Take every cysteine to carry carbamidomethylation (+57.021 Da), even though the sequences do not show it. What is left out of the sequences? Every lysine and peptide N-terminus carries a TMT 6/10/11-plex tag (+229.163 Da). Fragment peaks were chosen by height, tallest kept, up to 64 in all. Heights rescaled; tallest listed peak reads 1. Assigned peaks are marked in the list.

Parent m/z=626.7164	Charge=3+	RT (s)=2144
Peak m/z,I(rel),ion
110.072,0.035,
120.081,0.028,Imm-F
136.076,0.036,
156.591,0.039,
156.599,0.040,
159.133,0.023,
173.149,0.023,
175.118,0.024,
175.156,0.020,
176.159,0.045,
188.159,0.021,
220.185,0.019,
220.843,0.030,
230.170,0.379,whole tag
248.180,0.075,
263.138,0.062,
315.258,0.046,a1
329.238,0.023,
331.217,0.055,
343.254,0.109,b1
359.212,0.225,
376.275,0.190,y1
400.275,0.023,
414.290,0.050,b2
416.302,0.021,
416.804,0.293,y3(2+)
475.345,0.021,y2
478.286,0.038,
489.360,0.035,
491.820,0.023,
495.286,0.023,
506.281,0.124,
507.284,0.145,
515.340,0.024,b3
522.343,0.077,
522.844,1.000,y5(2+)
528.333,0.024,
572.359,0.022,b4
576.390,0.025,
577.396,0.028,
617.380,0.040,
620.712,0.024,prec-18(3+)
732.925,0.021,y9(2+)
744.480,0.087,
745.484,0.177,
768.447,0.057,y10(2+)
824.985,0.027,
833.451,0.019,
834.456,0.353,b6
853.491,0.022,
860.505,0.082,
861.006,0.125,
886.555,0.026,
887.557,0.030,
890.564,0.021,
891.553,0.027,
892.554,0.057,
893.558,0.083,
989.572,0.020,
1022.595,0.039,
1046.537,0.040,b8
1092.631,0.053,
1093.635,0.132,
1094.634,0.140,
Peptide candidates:
* IATGFDPDKVK | 99%
Modified residues: only the fixed ones
Molecular formula: C78[13C]12H147N16[15N]3O23
Calculated mass: 1877.1231 Da
Explained intensity: 51%
Precursor neutral mass: 1877.127 Da

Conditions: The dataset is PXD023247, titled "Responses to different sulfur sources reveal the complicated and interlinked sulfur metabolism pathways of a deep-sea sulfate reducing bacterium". The biological source of the sample is Oceanidesulfovibrio marinus. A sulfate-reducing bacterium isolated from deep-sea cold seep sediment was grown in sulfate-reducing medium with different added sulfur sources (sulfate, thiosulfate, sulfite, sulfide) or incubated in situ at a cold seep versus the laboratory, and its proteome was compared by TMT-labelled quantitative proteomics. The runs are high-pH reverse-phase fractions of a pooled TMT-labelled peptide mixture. Experimental condition: run type: fraction series; strain: CS1; material: cells. For digestion, trypsin was used. Instrument = Q Exactive Plus; fragmentation = HCD.